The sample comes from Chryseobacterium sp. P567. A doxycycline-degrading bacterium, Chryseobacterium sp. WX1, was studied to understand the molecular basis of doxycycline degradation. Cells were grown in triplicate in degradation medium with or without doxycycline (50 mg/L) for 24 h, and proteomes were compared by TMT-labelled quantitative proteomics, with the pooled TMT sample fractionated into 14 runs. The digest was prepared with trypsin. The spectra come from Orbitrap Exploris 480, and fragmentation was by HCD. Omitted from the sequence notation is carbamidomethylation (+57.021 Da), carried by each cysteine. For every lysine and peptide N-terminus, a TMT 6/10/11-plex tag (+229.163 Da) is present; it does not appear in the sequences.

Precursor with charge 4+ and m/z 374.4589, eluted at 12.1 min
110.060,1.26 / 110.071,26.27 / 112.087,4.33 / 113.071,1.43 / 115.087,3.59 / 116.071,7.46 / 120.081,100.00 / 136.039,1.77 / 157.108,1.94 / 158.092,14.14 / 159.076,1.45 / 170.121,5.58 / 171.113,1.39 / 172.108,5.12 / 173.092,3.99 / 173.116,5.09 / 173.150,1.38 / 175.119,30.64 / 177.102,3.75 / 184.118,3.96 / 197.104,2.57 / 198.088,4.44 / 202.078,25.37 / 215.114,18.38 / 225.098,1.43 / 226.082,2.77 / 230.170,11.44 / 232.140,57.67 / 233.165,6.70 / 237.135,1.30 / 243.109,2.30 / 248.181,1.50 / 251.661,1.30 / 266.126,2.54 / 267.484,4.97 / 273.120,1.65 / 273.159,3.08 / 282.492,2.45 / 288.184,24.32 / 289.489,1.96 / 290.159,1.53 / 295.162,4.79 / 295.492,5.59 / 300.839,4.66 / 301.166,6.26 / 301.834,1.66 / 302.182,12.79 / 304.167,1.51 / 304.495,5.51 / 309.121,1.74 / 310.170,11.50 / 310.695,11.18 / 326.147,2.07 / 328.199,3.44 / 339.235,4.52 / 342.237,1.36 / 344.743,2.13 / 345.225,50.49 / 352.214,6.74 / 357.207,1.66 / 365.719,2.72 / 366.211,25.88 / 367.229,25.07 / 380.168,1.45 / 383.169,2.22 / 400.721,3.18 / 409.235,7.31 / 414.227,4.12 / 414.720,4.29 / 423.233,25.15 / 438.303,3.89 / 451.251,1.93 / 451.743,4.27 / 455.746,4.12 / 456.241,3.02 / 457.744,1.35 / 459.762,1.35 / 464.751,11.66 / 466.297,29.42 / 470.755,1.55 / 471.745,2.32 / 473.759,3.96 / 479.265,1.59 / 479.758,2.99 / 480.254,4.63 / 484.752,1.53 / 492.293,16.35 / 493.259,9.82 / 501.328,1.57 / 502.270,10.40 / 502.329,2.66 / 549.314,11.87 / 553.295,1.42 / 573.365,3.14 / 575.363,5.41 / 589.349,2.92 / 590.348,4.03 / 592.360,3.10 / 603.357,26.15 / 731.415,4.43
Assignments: 175.12 = y1 +R | 232.14 = y2 +G | 345.23 = y3 +I | 173.12 = y3^2+ | 492.29 = y4 +F | 549.31 = y5 +G | 367.23 = b1 +H | 184.12 = b1^2+ | 466.30 = b2 +V | 603.36 = b3 +H | 302.18 = b3^2+ | 731.42 = b4 +Q | 366.21 = b4^2+ | 423.23 = b5^2+ +N | 282.49 = b5^3+ | 473.76 = b6^2+ +T | 502.27 = b7^2+ +G | 157.11 = y1-H2O | 158.09 = y1-NH3 | 215.11 = y2-NH3 | 328.20 = y3-NH3 | 357.21 = b4-H2O^2+ | 414.23 = b5-H2O^2+ | 414.72 = b5-NH3^2+ | 464.75 = b6-H2O^2+ | 493.26 = b7-H2O^2+ | 339.24 = a1 | 438.30 = a2 | 575.36 = a3 | 159.08 = int(TG) | 171.11 = int(IG) | 237.14 = int(VH) | 243.11 = int(QN) | 266.13 = int(HQ) | 273.12 = int(NTG) | 380.17 = int(HQN) | 110.07 = immonium H | 112.09 = immonium R-NH3 | 120.08 = immonium F | 230.17 = tag ion
Candidate: HVHQNTGFIGR (almost certain, 99%)
Molecular formula: C63[13C]4H104N21[15N]O17; Monoisotopic mass: 1493.8054 Da; Mass error: +0.7 ppm; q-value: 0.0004; Observed mass: 1493.806 Da; Cleavage: one end was not made by the enzyme; Stretches of unproven order: none